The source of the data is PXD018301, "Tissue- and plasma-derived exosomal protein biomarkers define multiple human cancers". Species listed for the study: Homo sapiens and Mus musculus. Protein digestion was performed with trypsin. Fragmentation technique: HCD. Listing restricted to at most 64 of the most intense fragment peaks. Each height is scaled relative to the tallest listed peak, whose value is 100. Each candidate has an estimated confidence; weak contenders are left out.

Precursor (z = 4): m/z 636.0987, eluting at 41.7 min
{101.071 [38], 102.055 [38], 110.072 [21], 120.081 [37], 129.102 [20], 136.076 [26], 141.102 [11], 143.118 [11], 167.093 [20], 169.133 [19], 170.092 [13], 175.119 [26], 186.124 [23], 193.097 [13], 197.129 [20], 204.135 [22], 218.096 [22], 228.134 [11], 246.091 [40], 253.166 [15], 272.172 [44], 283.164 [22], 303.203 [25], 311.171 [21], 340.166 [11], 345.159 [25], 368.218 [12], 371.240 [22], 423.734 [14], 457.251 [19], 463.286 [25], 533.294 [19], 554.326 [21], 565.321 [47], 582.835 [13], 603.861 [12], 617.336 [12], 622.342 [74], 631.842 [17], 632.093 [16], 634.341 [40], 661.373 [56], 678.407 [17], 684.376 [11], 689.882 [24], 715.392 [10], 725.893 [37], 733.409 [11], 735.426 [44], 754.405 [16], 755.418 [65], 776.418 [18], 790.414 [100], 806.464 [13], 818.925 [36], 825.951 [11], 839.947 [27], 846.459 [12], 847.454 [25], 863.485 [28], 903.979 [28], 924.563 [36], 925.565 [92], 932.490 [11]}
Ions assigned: 175.119 y1+ +R, 272.172 y2+ +P, 371.240 y3+ +V, 186.124 y3++, 565.321 y4+ +H[Carbamidomethyl], 283.164 y4++, 622.342 y5+ +G, 735.426 y6+ +I, 368.218 y6++, 863.485 y7+ +Q, 554.326 b9++, 603.861 b10++ +V, 661.373 b11++ +D, 725.893 b12++ +E, 790.414 b13++ +E, 839.947 b14++ +V, 903.979 b15++ +Q, 846.459 y7-NH3+, 423.734 y7-NH3++, 253.166 b2-NH3+, 631.842 parent-NH3++++, 169.133 int. VP-CO, 197.129 int. VP, 228.134 int. VQ, 311.171 int. PNV, 684.376 int. PYLPNV, 101.071 imm. Q, 102.055 imm. E, 110.072 imm. H, 136.076 imm. Y, 632.093 parent-NH3++++ isotope
Possible identities:
- LRPRPYLPNVDEEVQIGH[Carbamidomethyl]VPR, probability 0.90
Molecular formula: C113H181N35O32
Share of listed intensity explained: 54%
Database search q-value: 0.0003
Protein's organism: Mus musculus
Observed mass: 2540.366 Da